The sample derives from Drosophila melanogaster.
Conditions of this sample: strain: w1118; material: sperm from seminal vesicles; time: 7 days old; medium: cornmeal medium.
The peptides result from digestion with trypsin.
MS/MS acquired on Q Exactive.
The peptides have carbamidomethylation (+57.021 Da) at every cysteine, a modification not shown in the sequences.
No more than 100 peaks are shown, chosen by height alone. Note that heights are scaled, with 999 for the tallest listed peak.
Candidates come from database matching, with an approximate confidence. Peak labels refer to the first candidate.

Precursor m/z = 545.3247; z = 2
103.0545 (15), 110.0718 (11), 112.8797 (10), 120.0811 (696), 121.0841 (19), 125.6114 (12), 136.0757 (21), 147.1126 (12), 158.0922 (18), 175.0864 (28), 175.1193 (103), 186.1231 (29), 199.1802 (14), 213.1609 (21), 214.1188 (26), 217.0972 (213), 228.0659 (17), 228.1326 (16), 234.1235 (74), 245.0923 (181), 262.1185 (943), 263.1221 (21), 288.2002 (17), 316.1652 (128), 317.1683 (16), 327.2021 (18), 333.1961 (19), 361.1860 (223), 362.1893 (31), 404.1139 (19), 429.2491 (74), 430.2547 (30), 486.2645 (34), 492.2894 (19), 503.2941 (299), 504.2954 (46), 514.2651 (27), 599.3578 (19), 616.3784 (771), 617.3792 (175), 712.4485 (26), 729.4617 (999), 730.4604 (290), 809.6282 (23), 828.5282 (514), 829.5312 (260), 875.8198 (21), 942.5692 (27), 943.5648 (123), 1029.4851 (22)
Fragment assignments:
ion	m/z
y1+ +R	175.1193
y2+ +I	288.2002
y4+ +NT	503.2941
y5+ +L	616.3784
y6+ +L	729.4617
y7+ +V	828.5282
y8+ +N	942.5692
b2+ +FN	262.1185
b3+ +V	361.1860
y1-NH3+	158.0922
y4-NH3+	486.2645
y5-NH3+	599.3578
b2-NH3+	245.0923
a2+	234.1235
a3+	333.1961
NV-CO internal	186.1231
VL internal	213.1609
NV internal	214.1188
LN internal	228.1326
NVL internal	327.2021
imm(F)	120.0811
imm(F) M+1	121.0841
b2+ M+1	263.1221
b3+ M+1	362.1893
y4+ M+1	504.2954
y5+ M+1	617.3792
y6+ M+1	730.4604
y7+ M+1	829.5312
Best candidate: FNVLLNTIR
Match probability: 0.99
Chemical formula: C50H84N14O13
Theoretical neutral mass: 1088.6342 Da
Precursor error: +0.6 ppm
Share of listed intensity explained: 87%
Cleavages seen: 7 of 8
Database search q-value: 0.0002
Protein's organism: Drosophila melanogaster
Observed mass: 1088.635 Da